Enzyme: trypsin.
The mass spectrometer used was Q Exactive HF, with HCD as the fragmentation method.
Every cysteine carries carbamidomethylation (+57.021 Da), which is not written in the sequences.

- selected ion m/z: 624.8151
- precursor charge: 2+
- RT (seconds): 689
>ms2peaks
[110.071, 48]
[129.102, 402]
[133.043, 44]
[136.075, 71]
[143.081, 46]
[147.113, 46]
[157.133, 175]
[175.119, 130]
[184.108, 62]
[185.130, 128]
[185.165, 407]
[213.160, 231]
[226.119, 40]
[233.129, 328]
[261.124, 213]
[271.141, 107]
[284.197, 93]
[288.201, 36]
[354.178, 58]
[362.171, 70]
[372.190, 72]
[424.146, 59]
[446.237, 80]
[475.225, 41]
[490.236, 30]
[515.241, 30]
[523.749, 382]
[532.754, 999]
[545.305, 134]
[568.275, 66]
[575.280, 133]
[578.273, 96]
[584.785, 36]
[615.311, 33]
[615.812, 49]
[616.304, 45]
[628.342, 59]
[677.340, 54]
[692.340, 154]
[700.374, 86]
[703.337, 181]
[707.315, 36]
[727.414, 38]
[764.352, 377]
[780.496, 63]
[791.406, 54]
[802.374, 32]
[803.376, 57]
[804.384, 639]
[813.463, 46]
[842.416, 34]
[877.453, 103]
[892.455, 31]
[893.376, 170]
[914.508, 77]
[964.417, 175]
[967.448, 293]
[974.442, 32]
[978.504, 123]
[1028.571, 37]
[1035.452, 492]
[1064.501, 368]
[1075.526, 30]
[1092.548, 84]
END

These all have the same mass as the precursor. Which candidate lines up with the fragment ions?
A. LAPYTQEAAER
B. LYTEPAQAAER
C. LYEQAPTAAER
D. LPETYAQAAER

A fits best.

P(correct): 99%
Marked peaks: 136.075 -> immonium Y, 143.081 -> int(AA), 157.133 -> a2+, 175.119 -> y1+, 185.130 -> b2+, 233.129 -> int(PY-CO), 261.124 -> int(PY), 362.171 -> int(PYT), 446.237 -> y4+, 475.225 -> y8-H2O++, 523.749 -> y9-H2O++, 532.754 -> y9++, 568.275 -> y10++, 575.280 -> y5+, 615.812 -> precursor-H2O++, 616.304 -> precursor-NH3++, 703.337 -> y6+, 804.384 -> y7+, 967.448 -> y8+, 1064.501 -> y9+